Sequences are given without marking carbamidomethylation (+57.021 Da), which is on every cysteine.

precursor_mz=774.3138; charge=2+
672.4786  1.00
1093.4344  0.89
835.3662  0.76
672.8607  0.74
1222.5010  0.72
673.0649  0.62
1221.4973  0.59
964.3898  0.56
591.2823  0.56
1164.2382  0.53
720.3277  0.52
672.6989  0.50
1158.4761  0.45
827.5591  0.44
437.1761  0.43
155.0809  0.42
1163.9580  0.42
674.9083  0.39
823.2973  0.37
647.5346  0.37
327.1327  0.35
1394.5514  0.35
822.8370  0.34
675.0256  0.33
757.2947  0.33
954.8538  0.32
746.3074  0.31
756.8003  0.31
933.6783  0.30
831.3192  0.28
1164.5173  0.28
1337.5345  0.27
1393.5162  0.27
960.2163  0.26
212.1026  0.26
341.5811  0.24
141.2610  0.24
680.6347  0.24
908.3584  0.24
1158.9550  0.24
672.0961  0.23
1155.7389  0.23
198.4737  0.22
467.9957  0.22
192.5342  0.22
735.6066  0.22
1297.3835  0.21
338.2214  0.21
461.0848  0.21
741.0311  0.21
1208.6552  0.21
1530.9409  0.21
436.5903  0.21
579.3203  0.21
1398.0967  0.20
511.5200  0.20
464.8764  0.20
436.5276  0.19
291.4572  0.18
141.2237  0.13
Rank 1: GPGDGAEEDESNTGGR - 99%
PTMs: none; Calculated monoisotopic mass: 1546.6132 Da; Mass error: -0.1 ppm; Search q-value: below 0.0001; Protein: Cell cycle exit and neuronal differentiation protein 1 (Cend1, Q9JKC6); Protein's organism: Mus musculus; Observed mass: 1546.613 Da; Order not shown by the fragments: G1-P2, G5-A6, S11-R16
Peaks accounted for: 155.0809 b2, 212.1026 b3, 327.1327 b4, 437.1761 b6-18, 591.2823 y6, 720.3277 y7, 835.3662 y8, 964.3898 y9, 1093.4344 y10, 1221.4973 y12, 1222.5010 y12 13C

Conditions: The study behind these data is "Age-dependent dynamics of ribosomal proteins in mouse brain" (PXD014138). Source organism: Mus musculus. Proteolysis: trypsin. Which instrument? Orbitrap Fusion.